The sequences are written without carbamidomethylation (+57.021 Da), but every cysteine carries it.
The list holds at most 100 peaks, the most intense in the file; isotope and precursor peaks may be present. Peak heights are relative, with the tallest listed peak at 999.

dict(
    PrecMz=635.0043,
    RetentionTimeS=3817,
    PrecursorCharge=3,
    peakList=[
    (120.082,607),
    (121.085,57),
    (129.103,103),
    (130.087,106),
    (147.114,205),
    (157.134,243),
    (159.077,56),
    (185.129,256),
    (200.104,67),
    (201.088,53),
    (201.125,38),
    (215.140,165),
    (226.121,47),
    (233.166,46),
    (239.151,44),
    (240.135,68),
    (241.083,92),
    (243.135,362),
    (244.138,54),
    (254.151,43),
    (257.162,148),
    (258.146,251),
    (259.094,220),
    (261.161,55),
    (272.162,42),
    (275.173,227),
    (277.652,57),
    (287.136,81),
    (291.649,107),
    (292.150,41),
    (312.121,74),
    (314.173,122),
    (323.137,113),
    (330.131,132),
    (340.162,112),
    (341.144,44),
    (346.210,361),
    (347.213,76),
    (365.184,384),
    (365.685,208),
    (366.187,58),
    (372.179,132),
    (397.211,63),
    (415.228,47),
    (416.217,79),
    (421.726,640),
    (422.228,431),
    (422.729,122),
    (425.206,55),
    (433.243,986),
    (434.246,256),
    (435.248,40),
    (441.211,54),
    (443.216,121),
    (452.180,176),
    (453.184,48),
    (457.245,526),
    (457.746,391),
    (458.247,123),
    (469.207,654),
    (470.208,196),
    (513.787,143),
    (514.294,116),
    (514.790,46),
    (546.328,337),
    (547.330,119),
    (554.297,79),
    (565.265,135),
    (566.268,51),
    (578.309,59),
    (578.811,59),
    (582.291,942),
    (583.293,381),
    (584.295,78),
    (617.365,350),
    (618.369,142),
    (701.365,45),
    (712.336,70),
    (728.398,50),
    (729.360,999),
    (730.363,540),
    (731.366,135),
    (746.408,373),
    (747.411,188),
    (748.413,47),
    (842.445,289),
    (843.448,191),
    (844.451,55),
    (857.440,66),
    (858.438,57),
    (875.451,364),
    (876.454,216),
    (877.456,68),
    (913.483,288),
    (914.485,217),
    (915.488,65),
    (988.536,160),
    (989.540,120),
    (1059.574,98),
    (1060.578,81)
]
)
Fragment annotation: 120.082 (F immonium), 121.085 (F immonium M+1), 129.103 (y1-H2O), 130.087 (y1-NH3), 147.114 (y1), 200.104 (a2), 254.151 (int. AIS-H2O), 257.162 (y2-H2O), 258.146 (y2-NH3), 272.162 (int. AIS), 275.173 (y2), 287.136 (int. SAQ), 312.121 (int. EEA-H2O), 314.173 (int. ALE), 330.131 (int. EEA), 346.210 (y3), 347.213 (y3 M+1), 372.179 (int. LEE), 415.228 (y4-H2O), 416.217 (y4-NH3), 433.243 (y4), 434.246 (y4 M+1), 435.248 (y4 M+2), 443.216 (int. ALEE), 546.328 (y5), 547.330 (y5 M+1), 578.309 (y16^3), 617.365 (y6), 618.369 (y6 M+1), 728.398 (y7-H2O), 746.408 (y7), 747.411 (y7 M+1), 748.413 (y7 M+2), 857.440 (y8-H2O), 858.438 (y8-H2O M+1), 875.451 (y8), 876.454 (y8 M+1), 877.456 (y8 M+2), 988.536 (y9), 989.540 (y9 M+1), 1059.574 (y10), 1060.578 (y10 M+1)
Assignment: (+42.01)-QGNEIFLALEEAISAQK
Estimated probability: 0.90
Other possibilities: none found
Formula: C84H135N21O29
Matched intensity: 39%
Protein match: Docking protein 2 (DOK2, O60496)

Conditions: Species sampled: Homo sapiens. Cleaved with trypsin. Spectra were acquired by HCD fragmentation.